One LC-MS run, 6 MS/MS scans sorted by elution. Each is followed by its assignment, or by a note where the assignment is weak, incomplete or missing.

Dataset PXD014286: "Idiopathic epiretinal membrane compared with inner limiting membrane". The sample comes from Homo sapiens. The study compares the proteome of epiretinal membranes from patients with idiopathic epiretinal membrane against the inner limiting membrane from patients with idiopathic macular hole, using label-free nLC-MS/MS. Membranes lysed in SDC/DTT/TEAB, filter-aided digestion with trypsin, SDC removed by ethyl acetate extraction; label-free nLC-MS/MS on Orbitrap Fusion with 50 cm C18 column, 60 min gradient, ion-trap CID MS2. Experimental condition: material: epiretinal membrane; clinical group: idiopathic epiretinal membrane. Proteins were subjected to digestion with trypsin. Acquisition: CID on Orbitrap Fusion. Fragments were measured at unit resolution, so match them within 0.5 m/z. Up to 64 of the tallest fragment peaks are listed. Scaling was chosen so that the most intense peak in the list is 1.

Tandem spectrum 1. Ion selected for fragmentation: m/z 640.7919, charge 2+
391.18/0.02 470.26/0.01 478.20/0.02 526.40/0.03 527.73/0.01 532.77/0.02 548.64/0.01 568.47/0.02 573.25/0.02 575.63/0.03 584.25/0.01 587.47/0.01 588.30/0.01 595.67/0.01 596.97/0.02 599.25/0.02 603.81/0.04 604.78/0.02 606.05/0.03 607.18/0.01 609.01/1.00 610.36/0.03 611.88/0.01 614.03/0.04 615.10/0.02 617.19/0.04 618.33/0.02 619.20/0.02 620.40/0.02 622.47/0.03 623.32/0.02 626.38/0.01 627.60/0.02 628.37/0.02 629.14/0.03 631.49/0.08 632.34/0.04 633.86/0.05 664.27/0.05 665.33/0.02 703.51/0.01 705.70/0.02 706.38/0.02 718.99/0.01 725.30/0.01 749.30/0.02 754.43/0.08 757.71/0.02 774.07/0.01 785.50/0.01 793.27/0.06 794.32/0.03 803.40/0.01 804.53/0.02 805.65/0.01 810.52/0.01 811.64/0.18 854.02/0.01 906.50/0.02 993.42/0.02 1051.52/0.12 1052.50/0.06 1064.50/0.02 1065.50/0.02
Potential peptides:
  SEASLEWSSER (0.90)
Precursor error: +0.9 ppm
Bonds covered: 4 of 10
Measured neutral mass: 1279.569 Da
Specificity: one end was not made by the enzyme
Annotated peaks:
793.27 y6+
664.27 y5+
617.19 b6+
794.32 y6+ iso1
1064.50 y9+
478.20 y4+
532.77 y9++
665.33 y5+ iso1
1065.50 y9+ iso1
618.33 b6+ iso1

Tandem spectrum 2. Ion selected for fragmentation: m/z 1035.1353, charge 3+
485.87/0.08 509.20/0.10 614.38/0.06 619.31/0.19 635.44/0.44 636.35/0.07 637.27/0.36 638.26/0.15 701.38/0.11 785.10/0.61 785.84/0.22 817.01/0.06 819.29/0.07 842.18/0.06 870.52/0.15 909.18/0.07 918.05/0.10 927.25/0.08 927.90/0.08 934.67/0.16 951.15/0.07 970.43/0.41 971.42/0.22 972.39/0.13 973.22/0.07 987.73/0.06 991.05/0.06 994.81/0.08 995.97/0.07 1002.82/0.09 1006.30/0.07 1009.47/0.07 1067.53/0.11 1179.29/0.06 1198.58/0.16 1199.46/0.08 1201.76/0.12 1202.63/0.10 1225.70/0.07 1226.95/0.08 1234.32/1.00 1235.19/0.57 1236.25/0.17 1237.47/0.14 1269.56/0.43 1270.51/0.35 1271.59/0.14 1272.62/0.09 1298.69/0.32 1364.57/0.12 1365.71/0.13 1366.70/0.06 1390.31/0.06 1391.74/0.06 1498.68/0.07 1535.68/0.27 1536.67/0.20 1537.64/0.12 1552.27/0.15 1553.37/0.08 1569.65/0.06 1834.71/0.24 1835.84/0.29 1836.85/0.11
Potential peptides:
  GPP[+15.9949]GP[+15.9949]AGAP[+15.9949]GPQGFQGNP[+15.9949]GEP[+15.9949]GEP[+15.9949]GVSGPMGPR (0.20)
  GP[+15.9949]P[+15.9949]GPAGAP[+15.9949]GPQGFQGNP[+15.9949]GEP[+15.9949]GEP[+15.9949]GVSGPMGPR (0.15)
Too few site-determining ions to place the modification firmly.
Measured neutral mass: 3102.384 Da
Annotated peaks (best match):
1234.32 y25++
785.10 y16++
635.44 y13++
1269.56 y13+
970.43 y10+
637.27 b8+
1270.51 y13+ iso1
1835.84 b20+ iso1
1535.68 b17+
1834.71 b20+
971.42 y10+ iso1
1536.67 b17+ iso1
934.67 y19++
638.26 b8+ iso1
870.52 y18++
1365.71 b15+ iso1
1364.57 b15+
701.38 y7+
1067.53 b23++
918.05 b20++
509.20 b6+
1002.82 b22++
485.87 y10++
1390.31 y29++
842.18 y17++
614.38 y6+

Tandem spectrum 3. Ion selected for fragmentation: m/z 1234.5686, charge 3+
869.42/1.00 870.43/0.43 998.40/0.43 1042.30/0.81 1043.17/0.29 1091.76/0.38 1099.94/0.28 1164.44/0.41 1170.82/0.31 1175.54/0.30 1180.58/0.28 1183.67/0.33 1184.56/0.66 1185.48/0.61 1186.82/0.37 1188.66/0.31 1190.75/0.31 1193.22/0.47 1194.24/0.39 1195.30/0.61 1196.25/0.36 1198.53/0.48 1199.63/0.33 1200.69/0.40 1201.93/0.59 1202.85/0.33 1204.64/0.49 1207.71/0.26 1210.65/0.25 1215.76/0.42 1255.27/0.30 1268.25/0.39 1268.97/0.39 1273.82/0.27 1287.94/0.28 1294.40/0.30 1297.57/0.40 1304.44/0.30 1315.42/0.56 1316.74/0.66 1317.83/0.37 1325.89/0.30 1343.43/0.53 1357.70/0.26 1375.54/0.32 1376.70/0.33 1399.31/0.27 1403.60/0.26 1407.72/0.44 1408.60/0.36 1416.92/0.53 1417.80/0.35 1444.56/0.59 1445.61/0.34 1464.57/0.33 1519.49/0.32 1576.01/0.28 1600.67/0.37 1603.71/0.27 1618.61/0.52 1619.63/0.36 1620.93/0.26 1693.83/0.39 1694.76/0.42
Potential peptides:
  TEEQKTEVEETAGSVPAEELVEMDAEPQEAEPAK selected as M+1 (0.75)
Measured neutral mass: 3700.684 Da (M+1 peak)
Annotated peaks:
869.42 y8+
1042.30 y19++
1184.56 y11+
1316.74 b24++
1185.48 y11+ iso1
1444.56 y13+
1315.42 y12+
1416.92 b26++
1618.61 b15+
870.43 y8+ iso1
998.40 y9+
1693.83 b31++
1091.76 y20++
1619.63 b15+ iso1
1445.61 y13+ iso1
1376.70 b12+ iso1
1375.54 b12+
1519.49 b14+
1304.44 b11+
1175.54 a10+
1357.70 b12-H2O+

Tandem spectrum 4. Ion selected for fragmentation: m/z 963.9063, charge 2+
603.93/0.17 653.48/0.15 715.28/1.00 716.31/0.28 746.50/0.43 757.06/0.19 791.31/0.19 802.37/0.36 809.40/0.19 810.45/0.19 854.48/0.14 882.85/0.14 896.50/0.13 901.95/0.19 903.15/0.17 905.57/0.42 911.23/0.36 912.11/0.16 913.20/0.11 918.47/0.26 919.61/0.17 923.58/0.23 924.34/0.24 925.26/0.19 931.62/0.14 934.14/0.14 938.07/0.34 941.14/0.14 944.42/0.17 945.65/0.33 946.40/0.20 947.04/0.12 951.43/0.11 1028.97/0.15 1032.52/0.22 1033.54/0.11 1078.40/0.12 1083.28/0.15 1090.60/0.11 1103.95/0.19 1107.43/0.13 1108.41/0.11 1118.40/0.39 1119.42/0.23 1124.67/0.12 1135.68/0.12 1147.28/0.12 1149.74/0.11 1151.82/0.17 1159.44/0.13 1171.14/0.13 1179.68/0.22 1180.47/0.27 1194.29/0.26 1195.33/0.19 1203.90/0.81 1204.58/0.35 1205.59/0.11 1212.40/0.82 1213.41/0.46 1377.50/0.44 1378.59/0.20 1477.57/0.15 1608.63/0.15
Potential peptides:
  EGYTVC[+57.0215]VDC[+57.0215]QPPAMNSV (0.85)
Precursor error: +1.2 ppm
Bonds covered: 6 of 16
Measured neutral mass: 1925.798 Da
Specificity: one end was not made by the enzyme
Annotated peaks:
715.28 y7+
1212.40 b10+
1213.41 b10+ iso1
1377.50 y12+
1118.40 y10+
716.31 y7+ iso1
924.34 b8+
1119.42 y10+ iso1
1378.59 y12+ iso1
791.31 b7-H2O+
809.40 b7+
1477.57 b13+
1608.63 b14+

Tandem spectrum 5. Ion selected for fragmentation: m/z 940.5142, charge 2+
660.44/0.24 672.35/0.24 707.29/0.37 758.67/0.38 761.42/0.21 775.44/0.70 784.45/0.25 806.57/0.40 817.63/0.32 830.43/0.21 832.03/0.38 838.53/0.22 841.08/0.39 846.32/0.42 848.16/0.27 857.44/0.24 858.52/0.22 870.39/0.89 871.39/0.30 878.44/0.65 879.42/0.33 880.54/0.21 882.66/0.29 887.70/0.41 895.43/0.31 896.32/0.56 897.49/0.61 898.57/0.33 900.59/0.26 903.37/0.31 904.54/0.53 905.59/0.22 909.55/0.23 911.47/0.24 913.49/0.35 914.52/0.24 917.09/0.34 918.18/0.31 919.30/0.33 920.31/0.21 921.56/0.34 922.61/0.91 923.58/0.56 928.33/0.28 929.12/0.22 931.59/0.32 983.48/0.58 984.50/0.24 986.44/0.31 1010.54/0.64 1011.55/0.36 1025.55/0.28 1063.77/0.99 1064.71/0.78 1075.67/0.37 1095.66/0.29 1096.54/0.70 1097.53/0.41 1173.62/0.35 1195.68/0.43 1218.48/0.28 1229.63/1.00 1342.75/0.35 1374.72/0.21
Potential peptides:
  AVQEGSLVLLYDFGAGLK (0.90)
Precursor error: +2.5 ppm
Bonds covered: 5 of 17
Measured neutral mass: 1879.014 Da
Specificity: one end was not made by the enzyme
Annotated peaks:
870.39 y8+
1096.54 y10+
1010.54 b10+
897.49 b9+
983.48 y9+
1195.68 y11+
1097.53 y10+ iso1
707.29 y7+
1011.55 b10+ iso1
1173.62 b11+
898.57 b9+ iso1
931.59 precursor-H2O++
871.39 y8+ iso1
784.45 b8+
984.50 y9+ iso1

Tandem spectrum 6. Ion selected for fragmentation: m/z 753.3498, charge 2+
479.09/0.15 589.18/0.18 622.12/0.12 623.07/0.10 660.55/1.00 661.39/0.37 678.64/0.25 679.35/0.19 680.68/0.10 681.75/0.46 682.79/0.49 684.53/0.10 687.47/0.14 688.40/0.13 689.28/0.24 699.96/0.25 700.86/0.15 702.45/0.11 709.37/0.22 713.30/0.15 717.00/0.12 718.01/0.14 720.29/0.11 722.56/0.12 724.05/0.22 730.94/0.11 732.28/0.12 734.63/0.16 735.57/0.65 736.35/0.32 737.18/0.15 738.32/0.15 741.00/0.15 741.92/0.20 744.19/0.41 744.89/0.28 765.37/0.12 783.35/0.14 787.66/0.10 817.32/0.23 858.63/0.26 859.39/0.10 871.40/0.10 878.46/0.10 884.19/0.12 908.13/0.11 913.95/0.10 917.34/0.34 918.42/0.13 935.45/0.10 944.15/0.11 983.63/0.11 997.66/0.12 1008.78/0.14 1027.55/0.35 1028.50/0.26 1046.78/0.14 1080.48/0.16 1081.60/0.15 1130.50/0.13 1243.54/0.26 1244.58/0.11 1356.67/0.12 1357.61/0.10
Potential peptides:
  AEDYPIDLYYLM (0.99)
Precursor error: +3.6 ppm
Bonds covered: 7 of 11
Measured neutral mass: 1504.685 Da
Specificity: one end was not made by the enzyme
Annotated peaks:
744.19 precursor-H2O++
1027.55 y8+
917.34 b8+
1243.54 b10+
1028.50 y8+ iso1
689.28 b6+
817.32 y6+
589.18 y4+
1080.48 b9+
479.09 b4+
918.42 b8+ iso1
1356.67 b11+
702.45 y5+
1244.58 b10+ iso1
1357.61 b11+ iso1